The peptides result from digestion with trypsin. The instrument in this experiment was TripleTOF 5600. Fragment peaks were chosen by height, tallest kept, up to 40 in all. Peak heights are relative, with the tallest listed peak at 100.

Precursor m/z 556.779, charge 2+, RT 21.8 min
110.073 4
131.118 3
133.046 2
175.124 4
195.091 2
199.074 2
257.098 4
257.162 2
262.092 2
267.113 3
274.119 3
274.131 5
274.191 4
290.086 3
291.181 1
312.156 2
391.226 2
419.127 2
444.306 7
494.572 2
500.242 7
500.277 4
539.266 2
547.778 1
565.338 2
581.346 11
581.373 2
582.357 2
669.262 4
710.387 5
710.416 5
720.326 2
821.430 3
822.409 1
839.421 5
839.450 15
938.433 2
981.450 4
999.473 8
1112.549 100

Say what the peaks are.
274.191: y2 +VR, 581.346: y5 +HGI, 291.181: y5++, 710.387: y6 +E, 839.450: y7 +E, 999.473: y8 +C(+57.02), 500.242: y8++, 274.119: b2 +LC(+57.02), 669.262: b5 +EEH, 938.433: b8 +GIV, 257.162: y2-NH3, 821.430: y7-H2O, 822.409: y7-NH3, 981.450: y8-H2O, 547.778: precursor-H2O++, 1112.549: precursor, 110.073: H immonium

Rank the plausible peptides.
LC(+57.02)EEHGIVR
Confidence: 99%